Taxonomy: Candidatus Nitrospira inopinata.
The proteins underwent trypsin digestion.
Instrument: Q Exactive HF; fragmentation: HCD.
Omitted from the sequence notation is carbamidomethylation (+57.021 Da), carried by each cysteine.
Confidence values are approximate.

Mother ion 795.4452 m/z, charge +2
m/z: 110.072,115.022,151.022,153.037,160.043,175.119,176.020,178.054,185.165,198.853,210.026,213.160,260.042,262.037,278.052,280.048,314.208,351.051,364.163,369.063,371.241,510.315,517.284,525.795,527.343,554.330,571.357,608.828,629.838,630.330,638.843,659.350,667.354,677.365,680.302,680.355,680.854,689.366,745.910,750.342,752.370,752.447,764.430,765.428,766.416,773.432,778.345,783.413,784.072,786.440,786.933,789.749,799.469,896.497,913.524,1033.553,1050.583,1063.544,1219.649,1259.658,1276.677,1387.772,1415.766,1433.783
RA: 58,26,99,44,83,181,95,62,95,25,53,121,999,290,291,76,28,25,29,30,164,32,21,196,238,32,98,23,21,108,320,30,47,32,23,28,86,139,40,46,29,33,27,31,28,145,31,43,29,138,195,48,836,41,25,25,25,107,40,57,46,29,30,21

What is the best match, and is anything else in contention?
VITPEHLTGDRPVR
Certainty: 99%

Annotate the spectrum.
* 110.072 = imm. H
* 175.119 = y1
* 185.165 = a2
* 213.160 = b2
* 314.208 = b3
* 364.163 = internal PEH
* 371.241 = y3
* 510.315 = y4-NH3
* 517.284 = y9-NH3 2+
* 525.795 = y9 2+
* 527.343 = y4
* 629.838 = y11-H2O 2+
* 630.330 = y11-NH3 2+
* 638.843 = y11 2+
* 659.350 = b6-H2O
* 677.365 = b6
* 680.355 = y12-H2O 2+
* 680.854 = y12-NH3 2+
* 689.366 = y12 2+
* 745.910 = y13 2+
* 783.413 = y7-NH3
* 786.440 = prec-H2O 2+
* 786.933 = prec-NH3 2+
* 896.497 = y8-NH3
* 913.524 = y8
* 1033.553 = y9-NH3
* 1050.583 = y9
* 1063.544 = b10
* 1219.649 = b11
* 1259.658 = y11-NH3
* 1276.677 = y11
* 1387.772 = a13
* 1415.766 = b13

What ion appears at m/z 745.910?
You are looking at y13 2+ at m/z 745.910, which corresponds to the last 13 residues (ITPEHLTGDRPVR), charge 2+.

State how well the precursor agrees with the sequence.
+4.6 ppm, based on a calculated m/z of 795.4415.